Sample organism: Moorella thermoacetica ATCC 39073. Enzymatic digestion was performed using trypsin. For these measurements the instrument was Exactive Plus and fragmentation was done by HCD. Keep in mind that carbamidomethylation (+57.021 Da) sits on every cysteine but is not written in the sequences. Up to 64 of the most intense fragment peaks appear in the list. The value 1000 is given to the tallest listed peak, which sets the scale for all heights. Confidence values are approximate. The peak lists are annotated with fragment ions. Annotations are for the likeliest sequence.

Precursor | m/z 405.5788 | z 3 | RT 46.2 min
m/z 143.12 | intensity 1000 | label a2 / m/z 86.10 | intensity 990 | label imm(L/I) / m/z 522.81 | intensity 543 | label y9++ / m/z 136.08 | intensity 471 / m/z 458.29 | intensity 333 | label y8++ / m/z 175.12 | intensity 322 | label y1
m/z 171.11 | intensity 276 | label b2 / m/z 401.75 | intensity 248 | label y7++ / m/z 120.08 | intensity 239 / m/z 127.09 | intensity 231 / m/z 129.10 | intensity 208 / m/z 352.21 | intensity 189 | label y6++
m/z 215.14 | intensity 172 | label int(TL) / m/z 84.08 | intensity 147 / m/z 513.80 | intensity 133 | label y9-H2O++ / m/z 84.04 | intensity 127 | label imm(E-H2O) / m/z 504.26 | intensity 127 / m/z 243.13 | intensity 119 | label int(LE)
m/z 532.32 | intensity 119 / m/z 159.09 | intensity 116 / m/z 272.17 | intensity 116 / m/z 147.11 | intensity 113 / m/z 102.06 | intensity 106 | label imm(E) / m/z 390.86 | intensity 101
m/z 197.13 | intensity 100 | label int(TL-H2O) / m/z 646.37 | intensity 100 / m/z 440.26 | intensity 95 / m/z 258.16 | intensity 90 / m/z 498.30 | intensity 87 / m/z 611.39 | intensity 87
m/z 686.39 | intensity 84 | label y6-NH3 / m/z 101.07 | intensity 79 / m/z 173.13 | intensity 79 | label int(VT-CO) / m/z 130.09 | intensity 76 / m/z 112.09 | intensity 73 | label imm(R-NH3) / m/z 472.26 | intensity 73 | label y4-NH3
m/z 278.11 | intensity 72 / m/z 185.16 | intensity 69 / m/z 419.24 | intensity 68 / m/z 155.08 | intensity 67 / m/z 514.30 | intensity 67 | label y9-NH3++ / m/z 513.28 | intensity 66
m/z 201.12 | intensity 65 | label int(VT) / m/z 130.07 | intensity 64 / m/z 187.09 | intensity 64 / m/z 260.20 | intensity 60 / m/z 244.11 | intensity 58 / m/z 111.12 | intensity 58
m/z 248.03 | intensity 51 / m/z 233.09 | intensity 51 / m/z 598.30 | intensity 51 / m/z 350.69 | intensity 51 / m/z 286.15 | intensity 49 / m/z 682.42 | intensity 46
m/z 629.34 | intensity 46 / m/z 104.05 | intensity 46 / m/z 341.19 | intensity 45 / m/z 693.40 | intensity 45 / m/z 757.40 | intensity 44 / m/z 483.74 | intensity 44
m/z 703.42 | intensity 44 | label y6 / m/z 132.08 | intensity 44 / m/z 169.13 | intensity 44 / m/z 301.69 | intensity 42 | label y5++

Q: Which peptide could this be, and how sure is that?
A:
1. GLELVTLGTRR (0.99)

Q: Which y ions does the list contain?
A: y1, y5, y6, y7, y8 and y9.

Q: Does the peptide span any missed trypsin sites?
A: 1, C-terminal to R10.

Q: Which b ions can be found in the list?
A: b2.

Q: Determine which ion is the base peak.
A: That peak, m/z 143.12, is a2: the first 2 residues (GL), charge 1+, minus CO.